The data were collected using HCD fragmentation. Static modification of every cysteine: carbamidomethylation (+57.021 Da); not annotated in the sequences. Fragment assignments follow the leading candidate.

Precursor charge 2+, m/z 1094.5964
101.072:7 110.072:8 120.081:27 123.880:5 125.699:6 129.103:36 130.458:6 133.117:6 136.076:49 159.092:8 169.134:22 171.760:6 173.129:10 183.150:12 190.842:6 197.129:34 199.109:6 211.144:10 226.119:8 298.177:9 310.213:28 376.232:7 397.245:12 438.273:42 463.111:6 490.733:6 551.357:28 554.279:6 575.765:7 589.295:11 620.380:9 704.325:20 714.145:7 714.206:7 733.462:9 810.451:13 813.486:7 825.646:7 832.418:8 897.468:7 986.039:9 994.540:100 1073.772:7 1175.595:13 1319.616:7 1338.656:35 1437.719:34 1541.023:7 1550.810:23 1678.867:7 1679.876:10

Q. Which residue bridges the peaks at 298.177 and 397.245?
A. Here the gap is 99.068, a match for valine (V) with its residue mass of 99.068.

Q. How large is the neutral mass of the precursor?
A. 2187.178 Da, where the mass equals 2 times (m/z − 1.00728).

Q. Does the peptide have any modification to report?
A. No reportable modification.

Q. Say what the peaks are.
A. y_5 = 589.30; y_6 +D = 704.33; y_7 +K = 832.42; y_10 +ETL = 1175.60; y_11 +Y = 1338.66; y_12 +V = 1437.72; y_13 +I = 1550.81; y_14 +Q = 1678.87; y_17^2+ +PVI = 994.54; b_3 +SIP = 298.18; b_4 +V = 397.25; y_1-H2O = 129.10; b_6-H2O = 620.38; b_7-H2O = 733.46; a_2 = 173.13; int(PV-CO) = 169.13; int(IP-CO) = 183.15; int(PV) = 197.13; int(IP) = 211.14; int(IPV) = 310.21; int(PVIQ) = 438.27; int(PVIQI) = 551.36; Q immonium = 101.07; Y immonium = 136.08; y_14 isotope = 1679.88

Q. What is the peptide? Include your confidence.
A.
1. SIPVIQIVYETLKDQQEGK, 99%

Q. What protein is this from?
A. ATP-dependent RNA helicase DDX1 (DDX1, Q92499), residues 57 to 75.

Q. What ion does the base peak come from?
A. That peak, m/z 994.540, is y_17^2+: the last 17 residues (PVIQIVYETLKDQQEGK), charge 2+.